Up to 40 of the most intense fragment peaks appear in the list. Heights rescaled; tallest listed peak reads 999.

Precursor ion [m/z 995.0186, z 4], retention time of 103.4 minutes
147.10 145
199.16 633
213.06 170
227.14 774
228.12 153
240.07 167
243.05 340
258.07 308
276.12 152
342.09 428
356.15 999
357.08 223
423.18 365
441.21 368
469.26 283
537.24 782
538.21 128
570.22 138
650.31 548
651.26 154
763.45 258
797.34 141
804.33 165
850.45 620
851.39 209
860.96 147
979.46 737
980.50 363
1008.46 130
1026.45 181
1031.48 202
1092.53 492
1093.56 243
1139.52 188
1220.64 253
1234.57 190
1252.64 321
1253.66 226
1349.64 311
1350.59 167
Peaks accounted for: y1 (147.10); y2 (276.12); y3 (423.18); y4 (537.24); y5 (650.31); y6 (763.45); y7 (850.45); y8 (979.46); y9 (1092.53); y10 (1220.64); y11 (1349.64); b2 (227.14); b3 (356.15); b4 (469.26); y2-H2O (258.07); a2 (199.16); b3 13C (357.08); y4 13C (538.21); y5 13C (651.26); y7 13C (851.39); y8 13C (980.50); y9 13C (1093.56); y11 13C (1350.59)
Sequences that fit:
* ILELPFASGTM[+57.0215]SMLVLLPDEVSNLEQLESIINFEK [15%]
* ILELPFASGTMSM[+57.0215]LVLLPDEVSNLEQLESIINFEK [15%]
* something else [70%]
The peaks do not settle the modification site.

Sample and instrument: The protease here was trypsin. How were the ions fragmented? By HCD. The fragment scans are low resolution (about ±0.5 m/z).